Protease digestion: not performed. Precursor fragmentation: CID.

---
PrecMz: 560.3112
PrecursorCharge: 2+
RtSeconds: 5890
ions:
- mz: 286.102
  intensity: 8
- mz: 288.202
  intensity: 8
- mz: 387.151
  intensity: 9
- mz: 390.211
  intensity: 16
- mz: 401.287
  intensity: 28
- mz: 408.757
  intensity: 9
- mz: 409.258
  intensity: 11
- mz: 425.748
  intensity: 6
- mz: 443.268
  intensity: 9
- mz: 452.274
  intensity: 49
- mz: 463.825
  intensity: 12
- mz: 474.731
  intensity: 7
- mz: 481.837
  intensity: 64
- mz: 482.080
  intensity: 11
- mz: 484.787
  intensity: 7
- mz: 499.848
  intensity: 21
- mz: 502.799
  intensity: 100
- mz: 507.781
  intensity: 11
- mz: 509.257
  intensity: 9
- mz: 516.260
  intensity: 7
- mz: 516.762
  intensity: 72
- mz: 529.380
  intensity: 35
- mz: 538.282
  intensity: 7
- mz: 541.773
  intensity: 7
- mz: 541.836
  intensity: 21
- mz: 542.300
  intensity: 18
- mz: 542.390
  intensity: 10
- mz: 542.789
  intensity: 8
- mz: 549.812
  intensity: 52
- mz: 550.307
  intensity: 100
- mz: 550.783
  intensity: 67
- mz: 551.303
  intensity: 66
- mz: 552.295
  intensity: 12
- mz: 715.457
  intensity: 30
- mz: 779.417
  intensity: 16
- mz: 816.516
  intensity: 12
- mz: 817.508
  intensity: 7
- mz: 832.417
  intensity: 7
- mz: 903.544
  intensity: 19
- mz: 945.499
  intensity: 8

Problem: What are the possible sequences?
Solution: DTSTWKILR (very high)

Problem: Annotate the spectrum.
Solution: 286.102 (b3-H2O); 288.202 (y2); 387.151 (b4-H2O); 401.287 (y3); 408.757 (y6^2+); 443.268 (y7-H2O^2+); 452.274 (y7^2+); 502.799 (y8^2+); 529.380 (y4); 551.303 (parent-H2O^2+); 715.457 (y5); 816.516 (y6); 832.417 (b7); 903.544 (y7); 945.499 (b8)

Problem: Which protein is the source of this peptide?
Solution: Ubiquitin-protein ligase E3B (UBE3B, Q7Z3V4), residues 171 to 179.

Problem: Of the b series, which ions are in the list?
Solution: b7 and b8.